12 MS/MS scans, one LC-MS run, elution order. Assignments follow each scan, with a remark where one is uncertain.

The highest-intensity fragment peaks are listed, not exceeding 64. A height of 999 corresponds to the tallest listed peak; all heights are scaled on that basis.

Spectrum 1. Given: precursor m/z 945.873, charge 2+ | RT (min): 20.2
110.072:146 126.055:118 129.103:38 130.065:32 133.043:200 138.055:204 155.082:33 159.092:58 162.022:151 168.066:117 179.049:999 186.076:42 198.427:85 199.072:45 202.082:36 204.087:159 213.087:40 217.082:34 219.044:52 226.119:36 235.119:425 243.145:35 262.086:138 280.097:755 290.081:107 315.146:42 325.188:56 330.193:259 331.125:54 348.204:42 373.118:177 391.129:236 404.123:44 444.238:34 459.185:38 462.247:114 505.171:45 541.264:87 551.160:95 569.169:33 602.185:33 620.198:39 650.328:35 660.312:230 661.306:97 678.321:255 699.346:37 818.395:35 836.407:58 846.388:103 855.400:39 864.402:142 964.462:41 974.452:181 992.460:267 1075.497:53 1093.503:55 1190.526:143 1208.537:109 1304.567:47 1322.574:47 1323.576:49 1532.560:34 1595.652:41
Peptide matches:
1) HPINSEWQTDNC(+57.02)ETC(+57.02) (confident)
Bonds covered: 11 of 14 | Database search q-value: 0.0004 | Measured neutral mass: 1889.731 Da | Termini: one end was not made by the enzyme
Labelled peaks:
* 110.072 = H immonium
* 133.043 = C(cam) immonium
* 159.092 = W immonium
* 179.049 = y1
* 199.072 = int(SE-H2O)
* 202.082 = int(NS)
* 217.082 = int(SE)
* 235.119 = b2
* 262.086 = y2-H2O
* 280.097 = y2
* 290.081 = int(C(+57.02)E)
* 315.146 = int(WQ)
* 325.188 = int(PIN)
* 330.193 = b3-H2O
* 331.125 = int(NSE)
* 348.204 = b3
* 391.129 = y3-H2O
* 404.123 = int(NC(+57.02)E)
* 444.238 = b4-H2O
* 459.185 = int(QTDN)
* 462.247 = b4
* 505.171 = int(NC(+57.02)ET)
* 541.264 = int(PINSE)
* 551.160 = y4-H2O
* 569.169 = y4
* 650.328 = a6
* 660.312 = b6-H2O
* 678.321 = b6
* 836.407 = a7
* 846.388 = b7-H2O
* 864.402 = b7
* 964.462 = a8
* 974.452 = b8-H2O
* 992.460 = b8
* 1075.497 = b9-H2O
* 1093.503 = b9
* 1190.526 = b10-H2O
* 1208.537 = b10
* 1304.567 = b11-H2O
* 1322.574 = b11
* 1323.576 = b11 M+1

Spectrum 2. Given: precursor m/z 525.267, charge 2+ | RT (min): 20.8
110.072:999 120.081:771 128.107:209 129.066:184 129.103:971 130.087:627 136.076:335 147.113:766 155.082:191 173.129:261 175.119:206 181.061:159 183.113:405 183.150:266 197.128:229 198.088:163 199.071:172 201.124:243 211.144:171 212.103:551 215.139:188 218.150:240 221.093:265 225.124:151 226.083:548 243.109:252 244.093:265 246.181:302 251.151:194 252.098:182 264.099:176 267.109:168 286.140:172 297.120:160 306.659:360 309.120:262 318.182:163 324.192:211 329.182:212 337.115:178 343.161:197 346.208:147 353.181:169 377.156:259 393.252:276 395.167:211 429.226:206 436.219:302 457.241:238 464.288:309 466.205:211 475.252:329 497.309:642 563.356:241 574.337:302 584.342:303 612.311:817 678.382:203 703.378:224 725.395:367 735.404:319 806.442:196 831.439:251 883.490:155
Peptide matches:
1) ENAGDVAFVK (confident)
Bonds covered: 8 of 9 | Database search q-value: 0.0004 | Measured neutral mass: 1048.519 Da | Termini: one end was not made by the enzyme
Labelled peaks:
* 120.081 = F immonium
* 129.103 = y1-H2O
* 130.087 = y1-NH3
* 147.113 = y1
* 226.083 = b2-H2O
* 243.109 = int(NAG)
* 244.093 = b2
* 246.181 = y2
* 286.140 = int(DVA)
* 297.120 = b3-H2O
* 318.182 = int(VAF)
* 343.161 = int(AGDV)
* 393.252 = y3
* 464.288 = y4
* 563.356 = y5
* 678.382 = y6
* 735.404 = y7
* 806.442 = y8

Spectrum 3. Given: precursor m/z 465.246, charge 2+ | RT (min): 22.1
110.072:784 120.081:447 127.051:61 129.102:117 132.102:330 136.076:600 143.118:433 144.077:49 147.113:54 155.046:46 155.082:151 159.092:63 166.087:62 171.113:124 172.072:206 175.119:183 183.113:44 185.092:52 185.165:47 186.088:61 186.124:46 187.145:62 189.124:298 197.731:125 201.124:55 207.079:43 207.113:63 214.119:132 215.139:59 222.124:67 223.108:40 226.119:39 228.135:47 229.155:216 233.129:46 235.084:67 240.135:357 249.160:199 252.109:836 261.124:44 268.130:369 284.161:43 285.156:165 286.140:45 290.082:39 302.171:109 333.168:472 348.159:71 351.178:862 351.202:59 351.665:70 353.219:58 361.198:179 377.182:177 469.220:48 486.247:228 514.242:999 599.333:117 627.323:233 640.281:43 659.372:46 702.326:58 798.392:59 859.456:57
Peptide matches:
1) HNVYINGI (confident)
Bonds covered: 6 of 7 | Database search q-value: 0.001 | Measured neutral mass: 928.477 Da | Termini: one end was not made by the enzyme
Labelled peaks:
* 110.072 = H immonium
* 132.102 = y1
* 136.076 = Y immonium
* 144.077 = int(NG-CO)
* 171.113 = y2-H2O
* 172.072 = int(NG)
* 186.124 = int(NV-CO)
* 189.124 = y2
* 214.119 = int(NV)
* 228.135 = int(IN)
* 235.084 = b2-NH3
* 252.109 = b2
* 285.156 = y3-H2O
* 286.140 = y3-NH3
* 333.168 = b3-H2O
* 351.178 = b3
* 377.182 = int(NVY)
* 486.247 = a4
* 514.242 = b4
* 599.333 = a5
* 627.323 = b5
* 798.392 = b7

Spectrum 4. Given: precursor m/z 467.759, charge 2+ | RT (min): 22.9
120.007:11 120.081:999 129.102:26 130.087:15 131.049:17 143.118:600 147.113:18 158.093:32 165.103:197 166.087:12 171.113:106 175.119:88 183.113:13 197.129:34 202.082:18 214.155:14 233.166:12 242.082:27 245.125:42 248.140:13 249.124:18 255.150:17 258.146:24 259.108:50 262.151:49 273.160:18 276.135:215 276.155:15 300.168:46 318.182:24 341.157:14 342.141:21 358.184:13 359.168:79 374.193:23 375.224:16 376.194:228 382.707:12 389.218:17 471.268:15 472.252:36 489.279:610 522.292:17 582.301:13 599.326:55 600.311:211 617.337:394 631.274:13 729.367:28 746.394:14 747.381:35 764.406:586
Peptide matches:
1) GIFQINSR (confident)
Bonds covered: 6 of 7 | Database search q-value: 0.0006 | Measured neutral mass: 933.503 Da | Termini: one end was not made by the enzyme
Labelled peaks:
* 120.081 = F immonium
* 143.118 = a2
* 158.093 = y1-NH3
* 171.113 = b2
* 175.119 = y1
* 202.082 = int(NS)
* 245.125 = y2-NH3
* 248.140 = int(FQ-CO)
* 262.151 = y2
* 276.135 = int(FQ)
* 300.168 = b3-H2O
* 318.182 = b3
* 358.184 = y3-H2O
* 359.168 = y3-NH3
* 374.193 = y6-NH3²⁺
* 376.194 = y3
* 382.707 = y6²⁺
* 389.218 = int(IFQ)
* 471.268 = y4-H2O
* 472.252 = y4-NH3
* 489.279 = y4
* 599.326 = y5-H2O
* 600.311 = y5-NH3
* 617.337 = y5
* 746.394 = y6-H2O
* 747.381 = y6-NH3
* 764.406 = y6

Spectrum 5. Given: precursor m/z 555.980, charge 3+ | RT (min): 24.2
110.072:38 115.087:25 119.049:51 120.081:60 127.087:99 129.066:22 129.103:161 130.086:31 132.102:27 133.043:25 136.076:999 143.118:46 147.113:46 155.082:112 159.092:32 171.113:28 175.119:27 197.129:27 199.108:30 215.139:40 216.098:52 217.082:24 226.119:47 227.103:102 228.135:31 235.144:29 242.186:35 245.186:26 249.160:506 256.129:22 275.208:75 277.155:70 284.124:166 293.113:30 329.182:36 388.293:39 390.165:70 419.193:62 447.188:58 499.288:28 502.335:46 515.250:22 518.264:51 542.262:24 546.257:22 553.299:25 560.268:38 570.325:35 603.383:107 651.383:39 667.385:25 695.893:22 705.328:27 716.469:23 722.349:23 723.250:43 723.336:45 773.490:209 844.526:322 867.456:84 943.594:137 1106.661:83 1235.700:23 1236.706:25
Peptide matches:
1) YLGPQ(+0.98)YVAGITNLKK (confident)
Bonds covered: 12 of 14 | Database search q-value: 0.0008 | Measured neutral mass: 1664.918 Da
Labelled peaks:
* 127.087 = int(GP-CO)
* 129.066 = int(AG)
* 129.103 = y1-H2O
* 130.086 = y1-NH3
* 136.076 = Y immonium
* 143.118 = int(LG-CO)
* 147.113 = y1
* 155.082 = int(GP)
* 171.113 = int(LG)
* 197.129 = int(IT-H2O)
* 199.108 = int(PQ(+0.98)-CO)
* 215.139 = int(IT)
* 216.098 = int(TN)
* 227.103 = int(PQ(+0.98))
* 228.135 = int(NL)
* 242.186 = int(LK)
* 249.160 = a2
* 275.208 = y2
* 277.155 = b2
* 284.124 = int(GPQ(+0.98))
* 293.113 = int(Q(+0.98)Y)
* 329.182 = int(ITN)
* 388.293 = y3
* 390.165 = int(PQ(+0.98)Y)
* 447.188 = int(GPQ(+0.98)Y)
* 502.335 = y4
* 542.262 = b5-H2O
* 560.268 = b5
* 603.383 = y5
* 705.328 = b6-H2O
* 716.469 = y6
* 723.336 = b6
* 773.490 = y7
* 844.526 = y8
* 943.594 = y9
* 1106.661 = y10
* 1235.700 = y11
* 1236.706 = y11 M+1

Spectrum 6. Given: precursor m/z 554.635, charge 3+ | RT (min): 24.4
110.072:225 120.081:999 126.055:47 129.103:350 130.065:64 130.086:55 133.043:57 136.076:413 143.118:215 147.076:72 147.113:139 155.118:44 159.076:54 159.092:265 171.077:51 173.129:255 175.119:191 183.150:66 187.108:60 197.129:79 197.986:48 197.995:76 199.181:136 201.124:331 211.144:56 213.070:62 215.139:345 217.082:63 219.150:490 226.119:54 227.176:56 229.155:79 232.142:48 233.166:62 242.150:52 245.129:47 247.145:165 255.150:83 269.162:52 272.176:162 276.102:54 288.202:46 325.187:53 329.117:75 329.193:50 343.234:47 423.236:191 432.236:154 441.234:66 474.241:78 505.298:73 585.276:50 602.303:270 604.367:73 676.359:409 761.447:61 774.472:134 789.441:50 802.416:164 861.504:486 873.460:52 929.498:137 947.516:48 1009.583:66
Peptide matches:
1) RQFPFLASIQNQGR (confident)
Bonds covered: 9 of 13 | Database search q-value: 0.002 | Measured neutral mass: 1660.883 Da | Termini: one end was not made by the enzyme
Labelled peaks:
* 120.081 = F immonium
* 175.119 = y1
* 232.142 = y2
* 432.236 = b3
* 474.241 = y4
* 585.276 = y5-NH3
* 602.303 = y5
* 676.359 = b5
* 761.447 = a6
* 789.441 = b6
* 802.416 = y7
* 873.460 = y8
* 929.498 = b8-H2O
* 947.516 = b8

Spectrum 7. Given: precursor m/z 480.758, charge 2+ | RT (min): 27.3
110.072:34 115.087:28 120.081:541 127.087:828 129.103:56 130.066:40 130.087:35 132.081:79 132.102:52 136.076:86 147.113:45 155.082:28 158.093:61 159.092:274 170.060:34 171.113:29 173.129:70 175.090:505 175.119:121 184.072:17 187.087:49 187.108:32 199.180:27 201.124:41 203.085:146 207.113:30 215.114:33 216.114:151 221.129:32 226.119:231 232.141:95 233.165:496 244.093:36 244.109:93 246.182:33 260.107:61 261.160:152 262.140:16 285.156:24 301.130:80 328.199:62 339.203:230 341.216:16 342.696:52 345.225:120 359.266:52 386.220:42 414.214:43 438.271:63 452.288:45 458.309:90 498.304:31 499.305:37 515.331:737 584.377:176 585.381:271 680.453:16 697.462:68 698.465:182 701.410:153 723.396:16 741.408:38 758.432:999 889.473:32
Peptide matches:
1) AMGWGLLGR (confident)
Bonds covered: 8 of 8 | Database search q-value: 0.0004 | Measured neutral mass: 959.501 Da | Termini: one end was not made by the enzyme
Labelled peaks:
* 158.093 = y1-NH3
* 159.092 = W immonium
* 171.113 = int(GL)
* 175.090 = a2
* 175.119 = y1
* 203.085 = b2
* 215.114 = y2-NH3
* 216.114 = int(GW-CO)
* 232.141 = y2
* 244.109 = int(GW)
* 260.107 = b3
* 301.130 = int(GWG)
* 328.199 = y3-NH3
* 341.216 = int(GLLG)
* 342.696 = y6-NH3²⁺
* 345.225 = y3
* 414.214 = int(GWGL)
* 458.309 = y4
* 498.304 = y5-NH3
* 515.331 = y5
* 701.410 = y6
* 741.408 = y7-NH3
* 758.432 = y7
* 889.473 = y8

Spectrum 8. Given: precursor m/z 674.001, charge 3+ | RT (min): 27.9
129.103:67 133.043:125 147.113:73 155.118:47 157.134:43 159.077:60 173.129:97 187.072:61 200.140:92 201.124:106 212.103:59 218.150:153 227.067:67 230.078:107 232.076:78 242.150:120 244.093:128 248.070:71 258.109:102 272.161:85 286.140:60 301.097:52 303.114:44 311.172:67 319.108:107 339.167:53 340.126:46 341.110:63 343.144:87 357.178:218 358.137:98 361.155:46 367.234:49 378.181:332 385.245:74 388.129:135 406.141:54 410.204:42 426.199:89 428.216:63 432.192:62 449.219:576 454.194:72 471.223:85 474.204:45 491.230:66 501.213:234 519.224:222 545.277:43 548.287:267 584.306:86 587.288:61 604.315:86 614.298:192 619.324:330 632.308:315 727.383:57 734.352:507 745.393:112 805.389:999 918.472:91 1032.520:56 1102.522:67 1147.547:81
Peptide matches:
1) LSC(+57.02)SALLQDNIADAVAC(+57.02)AK (confident)
Bonds covered: 16 of 18 | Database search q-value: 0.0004 | Measured neutral mass: 2018.981 Da | Termini: one end was not made by the enzyme
Labelled peaks:
* 129.103 = y1-H2O
* 133.043 = C(cam) immonium
* 147.113 = y1
* 159.077 = int(SA)
* 173.129 = a2
* 187.072 = int(AD)
* 200.140 = y2-H2O
* 201.124 = b2
* 218.150 = y2
* 230.078 = int(DN)
* 232.076 = int(AC(+57.02))
* 242.150 = int(LQ)
* 244.093 = int(QD)
* 248.070 = int(SC(+57.02))
* 258.109 = int(ADA)
* 272.161 = int(SAL)
* 286.140 = int(DAV)
* 301.097 = int(C(+57.02)SA-H2O)
* 303.114 = int(AC(+57.02)A)
* 319.108 = int(C(+57.02)SA)
* 343.144 = b3-H2O
* 357.178 = int(LQD)
* 358.137 = int(QDN)
* 361.155 = b3
* 378.181 = y3
* 385.245 = int(SALL)
* 406.141 = int(SC(+57.02)SA)
* 432.192 = y4-NH3
* 449.219 = y4
* 471.223 = int(LQDN)
* 491.230 = a5
* 501.213 = b5-H2O
* 519.224 = b5
* 548.287 = y5
* 604.315 = a6
* 614.298 = b6-H2O
* 619.324 = y6
* 632.308 = b6
* 727.383 = b7-H2O
* 734.352 = y7
* 745.393 = b7
* 805.389 = y8
* 918.472 = y9
* 1032.520 = y10
* 1102.522 = b10
* 1147.547 = y11

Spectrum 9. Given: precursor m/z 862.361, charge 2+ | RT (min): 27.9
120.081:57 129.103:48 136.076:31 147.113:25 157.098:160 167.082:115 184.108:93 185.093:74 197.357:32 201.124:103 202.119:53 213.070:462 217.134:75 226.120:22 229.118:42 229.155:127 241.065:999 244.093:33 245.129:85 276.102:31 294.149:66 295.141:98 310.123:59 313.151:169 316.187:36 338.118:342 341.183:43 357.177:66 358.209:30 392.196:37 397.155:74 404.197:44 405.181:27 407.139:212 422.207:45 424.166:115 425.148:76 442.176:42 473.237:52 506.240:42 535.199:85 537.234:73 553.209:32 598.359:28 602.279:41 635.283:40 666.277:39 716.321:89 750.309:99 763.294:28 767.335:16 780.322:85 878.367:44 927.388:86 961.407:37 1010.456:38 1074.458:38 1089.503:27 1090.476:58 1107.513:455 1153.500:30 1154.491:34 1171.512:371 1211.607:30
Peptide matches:
1) C(+39.99)PPSQPFFNEDQM(+15.99)K (likely)
Measured neutral mass: 1722.707 Da
Labelled peaks:
* 120.081 = F immonium
* 129.103 = y1-H2O
* 147.113 = y1
* 157.098 = int(PS-CO)
* 167.082 = int(PS-H2O)
* 185.093 = int(PS)
* 213.070 = a2
* 217.134 = int(PF-CO)
* 226.120 = int(QP)
* 241.065 = b2
* 244.093 = int(NE)
* 245.129 = int(PF)
* 276.102 = int(QM(+15.99))
* 294.149 = y2
* 295.141 = int(PSQ-H2O)
* 310.123 = a3
* 313.151 = int(PSQ)
* 338.118 = b3
* 358.209 = y3-CH4SO
* 392.196 = int(PFF)
* 397.155 = a4
* 404.197 = y3-H2O
* 405.181 = y3-NH3
* 407.139 = b4-H2O
* 422.207 = y3
* 425.148 = b4
* 473.237 = y4-CH4SO
* 506.240 = int(PFFN)
* 535.199 = b5-H2O
* 537.234 = y4
* 553.209 = b5
* 602.279 = y5-CH4SO
* 635.283 = int(PFFNE)
* 666.277 = y5
* 716.321 = y6-CH4SO
* 750.309 = int(PFFNED)
* 763.294 = y6-NH3
* 780.322 = y6
* 927.388 = y7
* 1010.456 = y8-CH4SO
* 1074.458 = y8
* 1107.513 = y9-CH4SO
* 1153.500 = y9-H2O
* 1154.491 = y9-NH3
* 1171.512 = y9

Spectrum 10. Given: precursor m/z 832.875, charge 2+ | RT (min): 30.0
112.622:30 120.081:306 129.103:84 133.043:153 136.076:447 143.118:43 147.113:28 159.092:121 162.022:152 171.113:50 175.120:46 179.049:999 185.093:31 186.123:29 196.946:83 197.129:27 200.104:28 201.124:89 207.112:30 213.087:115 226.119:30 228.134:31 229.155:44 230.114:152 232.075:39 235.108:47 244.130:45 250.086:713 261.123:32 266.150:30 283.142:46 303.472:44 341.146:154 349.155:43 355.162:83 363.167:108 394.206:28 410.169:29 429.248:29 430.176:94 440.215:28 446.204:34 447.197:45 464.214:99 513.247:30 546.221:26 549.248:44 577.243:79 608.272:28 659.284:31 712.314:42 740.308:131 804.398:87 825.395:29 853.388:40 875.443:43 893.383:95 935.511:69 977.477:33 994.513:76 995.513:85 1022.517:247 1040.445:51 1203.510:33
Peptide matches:
1) YAQTPANM(+15.99)FYIVAC(+57.02) (confident)
Bonds covered: 9 of 13 | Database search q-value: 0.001 | Measured neutral mass: 1663.735 Da | Termini: one end was not made by the enzyme
Labelled peaks:
* 120.081 = F immonium
* 133.043 = C(cam) immonium
* 136.076 = Y immonium
* 143.118 = int(VA-CO)
* 171.113 = int(VA)
* 179.049 = y1
* 200.104 = int(AQ)
* 207.112 = a2
* 230.114 = int(QT)
* 232.075 = y2-H2O
* 235.108 = b2
* 250.086 = y2
* 283.142 = int(PAN)
* 349.155 = y3
* 363.167 = b3
* 430.176 = int(PANM(+15.99))
* 446.204 = b4-H2O
* 464.214 = b4
* 577.243 = int(PANM(+15.99)F)
* 740.308 = int(PANM(+15.99)FY)
* 893.383 = b8
* 1040.445 = b9
* 1203.510 = b10

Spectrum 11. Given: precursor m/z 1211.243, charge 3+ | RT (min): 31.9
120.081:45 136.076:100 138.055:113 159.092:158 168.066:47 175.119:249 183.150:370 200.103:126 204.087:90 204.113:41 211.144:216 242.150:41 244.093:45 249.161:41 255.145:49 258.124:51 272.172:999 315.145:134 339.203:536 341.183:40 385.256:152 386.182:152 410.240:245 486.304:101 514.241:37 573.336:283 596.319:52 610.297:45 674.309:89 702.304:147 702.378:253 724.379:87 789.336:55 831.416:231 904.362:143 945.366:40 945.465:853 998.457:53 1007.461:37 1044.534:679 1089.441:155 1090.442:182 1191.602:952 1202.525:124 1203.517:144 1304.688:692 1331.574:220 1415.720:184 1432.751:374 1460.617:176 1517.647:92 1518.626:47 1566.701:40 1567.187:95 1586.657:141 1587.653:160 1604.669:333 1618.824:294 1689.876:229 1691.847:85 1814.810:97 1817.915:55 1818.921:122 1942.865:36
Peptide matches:
1) YLC(+57.02)GAHSDGQLQ(+0.98)EGSPIQAWQLFVNEESTIPR (likely)
2) YLC(+57.02)GAHSDGQ(+0.98)LQEGSPIQAWQLFVNEESTIPR (unlikely)
Positional isomers that this scan does not fully resolve.
Measured neutral mass: 3630.707 Da
Labelled peaks (best match):
* 120.081 = F immonium
* 136.076 = Y immonium
* 159.092 = W immonium
* 175.119 = y1
* 183.150 = int(PI-CO)
* 200.103 = int(QA)
* 211.144 = int(PI)
* 242.150 = int(QL)
* 244.093 = int(NE)
* 249.161 = a2
* 255.145 = y2-NH3
* 258.124 = int(AW)
* 272.172 = y2
* 315.145 = int(WQ)
* 339.203 = int(PIQ)
* 385.256 = y3
* 386.182 = int(QAW)
* 410.240 = int(PIQA)
* 486.304 = y4
* 514.241 = int(QAWQ)
* 573.336 = y5
* 596.319 = int(PIQAW)
* 674.309 = a6
* 702.304 = b6
* 702.378 = y6
* 724.379 = int(PIQAWQ)
* 789.336 = b7
* 831.416 = y7
* 904.362 = b8
* 945.465 = y8
* 998.457 = b19-H2O²⁺
* 1007.461 = b19²⁺
* 1044.534 = y9
* 1089.441 = b10
* 1090.442 = b10 M+1
* 1191.602 = y10
* 1202.525 = b11
* 1304.688 = y11
* 1331.574 = b12
* 1415.720 = y12-NH3
* 1432.751 = y12
* 1460.617 = b13
* 1517.647 = b14
* 1586.657 = b15-H2O
* 1587.653 = b15-NH3
* 1604.669 = b15
* 1618.824 = y13
* 1689.876 = y14
* 1814.810 = b17
* 1817.915 = y15
* 1942.865 = b18

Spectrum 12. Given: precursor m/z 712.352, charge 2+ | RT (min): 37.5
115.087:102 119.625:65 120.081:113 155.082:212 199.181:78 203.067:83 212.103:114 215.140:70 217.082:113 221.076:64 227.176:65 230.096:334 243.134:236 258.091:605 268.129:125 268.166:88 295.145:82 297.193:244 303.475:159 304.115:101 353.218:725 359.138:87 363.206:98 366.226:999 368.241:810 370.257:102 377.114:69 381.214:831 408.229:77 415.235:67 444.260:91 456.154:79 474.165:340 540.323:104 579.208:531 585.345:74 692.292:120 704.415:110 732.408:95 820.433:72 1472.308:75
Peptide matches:
1) GPGLFFILPC(+57.02)TDS (probable)
Bonds covered: 5 of 12 | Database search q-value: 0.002 | Measured neutral mass: 1422.689 Da | Termini: one end was not made by the enzyme
Labelled peaks:
* 120.081 = F immonium
* 155.082 = b2
* 203.067 = y2-H2O
* 212.103 = b3
* 221.076 = y2
* 304.115 = y3-H2O
* 579.208 = y5
* 692.292 = y6
* 704.415 = a7
* 732.408 = b7

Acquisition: The sample was prepared from Homo sapiens. The study asks whether elexacaftor/tezacaftor/ivacaftor (ETI) modulator therapy shifts the cystic fibrosis sputum proteome toward health. Sputum from people with cystic fibrosis was sampled before and after starting ETI and compared with sputum from healthy volunteers and with repeat samples from patients not eligible for ETI, using label-free proteomics. Sample conditions: material: sputum. The proteins had been digested by trypsin. Note that the instrument was Q Exactive HF.